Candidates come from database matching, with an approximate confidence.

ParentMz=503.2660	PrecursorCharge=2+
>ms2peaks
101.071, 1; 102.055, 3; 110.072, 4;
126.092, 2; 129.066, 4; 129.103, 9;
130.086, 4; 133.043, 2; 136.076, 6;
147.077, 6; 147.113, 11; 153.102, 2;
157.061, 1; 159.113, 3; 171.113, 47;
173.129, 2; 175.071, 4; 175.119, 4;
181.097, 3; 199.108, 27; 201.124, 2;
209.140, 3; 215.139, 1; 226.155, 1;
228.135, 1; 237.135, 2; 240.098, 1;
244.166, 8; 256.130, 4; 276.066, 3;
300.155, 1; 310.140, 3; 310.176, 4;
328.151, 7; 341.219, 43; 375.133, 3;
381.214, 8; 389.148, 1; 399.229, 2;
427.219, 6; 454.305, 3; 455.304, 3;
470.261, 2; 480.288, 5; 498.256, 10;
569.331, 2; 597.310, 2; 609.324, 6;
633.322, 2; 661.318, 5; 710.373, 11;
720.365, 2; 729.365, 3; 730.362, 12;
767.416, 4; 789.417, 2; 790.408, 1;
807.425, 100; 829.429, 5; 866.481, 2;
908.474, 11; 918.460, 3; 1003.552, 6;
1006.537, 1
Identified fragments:
- 147.113: y1
- 310.176: y2
- 381.214: y3
- 609.324: y5
- 710.373: y6
- 807.425: y7
- 908.474: y8
- 199.108: b2
- 129.103: y1-H2O
- 130.086: y1-NH3
- 789.417: y7-H2O
- 181.097: b2-H2O
- 171.113: a2
- 300.155: internal TPT
- 310.140: internal PTE-H2O
- 328.151: internal PTE
- 427.219: internal PTEV
- 498.256: internal PTEVA
- 661.318: internal PTEVAY
- 102.055: immonium E
- 136.076: immonium Y
Best hit: PTPTEVAYK
Certainty: 99%
Modifications: none; Mass error: -0.4 ppm; Backbone bonds with an ion: 7 of 8; Protein's organism: Trypanosoma brucei; Observed mass: 1004.517 Da; Residues the ladder does not order: E5-V6

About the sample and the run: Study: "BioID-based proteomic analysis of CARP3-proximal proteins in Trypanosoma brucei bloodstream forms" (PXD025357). The biological source of the sample is Trypanosoma brucei. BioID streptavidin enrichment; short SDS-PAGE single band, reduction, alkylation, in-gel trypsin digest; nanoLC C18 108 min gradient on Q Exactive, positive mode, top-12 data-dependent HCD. Protein cleavage by trypsin. Instrument = Q Exactive. Fragments with a clear isotope pattern were recalculated as singly charged ions.